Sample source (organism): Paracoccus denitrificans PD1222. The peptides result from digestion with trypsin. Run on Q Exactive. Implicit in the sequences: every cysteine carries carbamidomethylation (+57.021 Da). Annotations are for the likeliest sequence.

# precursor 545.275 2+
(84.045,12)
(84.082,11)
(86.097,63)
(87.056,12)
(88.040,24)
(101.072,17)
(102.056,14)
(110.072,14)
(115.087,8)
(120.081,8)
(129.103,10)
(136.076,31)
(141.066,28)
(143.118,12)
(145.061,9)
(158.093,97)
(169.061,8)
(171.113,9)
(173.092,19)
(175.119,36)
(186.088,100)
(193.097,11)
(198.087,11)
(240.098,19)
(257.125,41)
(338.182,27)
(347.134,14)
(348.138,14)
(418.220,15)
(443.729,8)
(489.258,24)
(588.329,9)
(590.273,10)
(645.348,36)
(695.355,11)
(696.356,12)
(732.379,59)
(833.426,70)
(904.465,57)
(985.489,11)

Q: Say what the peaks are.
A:
mz,ion
175.12,y1
418.22,y3
489.26,y4
588.33,y5
645.35,y6
732.38,y7
833.43,y8
904.47,y9
186.09,b2
257.13,b3
443.73,y9-H2O²⁺
169.06,b2-NH3
240.10,b3-NH3
87.06,a1
158.09,a2
143.12,internal VA-CO
145.06,internal SG
171.11,internal VA
173.09,internal AT

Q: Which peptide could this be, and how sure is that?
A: NAATSGVAGWR [near certain]

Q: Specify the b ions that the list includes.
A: b2 and b3.

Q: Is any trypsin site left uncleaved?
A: No site was missed.

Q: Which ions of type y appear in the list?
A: y1, y3, y4, y5, y6, y7, y8 and y9.